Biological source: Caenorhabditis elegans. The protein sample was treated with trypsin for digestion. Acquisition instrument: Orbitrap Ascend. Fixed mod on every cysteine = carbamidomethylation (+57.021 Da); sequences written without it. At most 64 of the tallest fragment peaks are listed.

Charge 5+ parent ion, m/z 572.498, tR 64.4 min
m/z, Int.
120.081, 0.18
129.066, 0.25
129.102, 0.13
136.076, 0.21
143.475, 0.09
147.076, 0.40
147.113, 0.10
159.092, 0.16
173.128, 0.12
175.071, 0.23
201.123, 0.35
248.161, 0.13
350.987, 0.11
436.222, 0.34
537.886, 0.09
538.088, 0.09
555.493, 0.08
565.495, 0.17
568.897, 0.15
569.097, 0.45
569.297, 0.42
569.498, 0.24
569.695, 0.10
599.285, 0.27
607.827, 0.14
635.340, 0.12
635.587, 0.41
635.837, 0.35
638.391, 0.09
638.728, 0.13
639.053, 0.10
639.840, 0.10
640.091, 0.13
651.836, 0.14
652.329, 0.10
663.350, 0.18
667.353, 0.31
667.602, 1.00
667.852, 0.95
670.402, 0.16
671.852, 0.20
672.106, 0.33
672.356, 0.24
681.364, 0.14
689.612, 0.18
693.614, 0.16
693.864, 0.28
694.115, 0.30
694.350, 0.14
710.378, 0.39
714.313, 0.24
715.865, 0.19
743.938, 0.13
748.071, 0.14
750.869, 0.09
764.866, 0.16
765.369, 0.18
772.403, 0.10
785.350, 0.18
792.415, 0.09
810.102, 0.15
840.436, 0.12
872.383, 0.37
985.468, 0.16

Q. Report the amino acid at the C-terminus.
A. Lysine [K].

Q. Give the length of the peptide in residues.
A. Number of residues: 24.

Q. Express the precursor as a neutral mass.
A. Mass (neutral) 2857.454 Da, computed as (m/z − 1.00728) × 5.

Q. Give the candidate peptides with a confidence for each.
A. SSQQWISHYFRILKVLSADYGMTK (0.99)

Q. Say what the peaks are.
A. 147.113 [y_1]; 248.161 [y_2]; 436.222 [y_4]; 599.285 [y_5]; 714.313 [y_6]; 785.350 [y_7]; 872.383 [y_8]; 985.468 [y_9]; 681.364 [y_17^3+]; 710.378 [y_18^3+]; 748.071 [y_19^3+]; 810.102 [y_20^3+]; 175.071 [b_2]; 129.102 [y_1-18]; 147.076 [a_2]; 568.897 [p-18^5+]; 569.097 [p-17^5+]; 120.081 [immonium F]; 136.076 [immonium Y]; 159.092 [immonium W]; 569.297 [p-17^5+ isotope]; 569.498 [p-17^5+ 2nd isotope]; 569.695 [p-17^5+ 3rd isotope]

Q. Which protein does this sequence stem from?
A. Condensin complex subunit 1 (dpy-28, Q9U2M1), residues 265 to 288.